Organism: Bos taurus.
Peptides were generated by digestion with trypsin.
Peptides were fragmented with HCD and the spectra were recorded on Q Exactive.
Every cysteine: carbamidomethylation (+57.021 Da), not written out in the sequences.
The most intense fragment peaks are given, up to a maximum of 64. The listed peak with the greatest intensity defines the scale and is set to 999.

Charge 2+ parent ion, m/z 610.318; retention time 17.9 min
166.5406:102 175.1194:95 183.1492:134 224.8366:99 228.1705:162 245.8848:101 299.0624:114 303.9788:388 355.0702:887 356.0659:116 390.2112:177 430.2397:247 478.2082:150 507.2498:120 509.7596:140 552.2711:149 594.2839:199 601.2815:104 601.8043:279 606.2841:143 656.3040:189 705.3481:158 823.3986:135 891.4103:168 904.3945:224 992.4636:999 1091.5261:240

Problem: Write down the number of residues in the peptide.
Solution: 12 residues.

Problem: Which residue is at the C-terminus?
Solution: It is arginine (R).

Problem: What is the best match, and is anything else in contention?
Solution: KVTGEVTDASGR
How sure: 99%

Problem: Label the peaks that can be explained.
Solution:
175.1194 y1
390.2112 y4
606.2841 y6
705.3481 y7
891.4103 y9
992.4636 y10
1091.5261 y11
228.1705 b2
601.8043 prec-NH3++

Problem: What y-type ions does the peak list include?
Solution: y1, y4, y6, y7, y9, y10 and y11.

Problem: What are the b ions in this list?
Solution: b2.

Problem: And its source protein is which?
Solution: Oxysterol-binding protein (OSBP, E1BPW1), residues 627 to 638.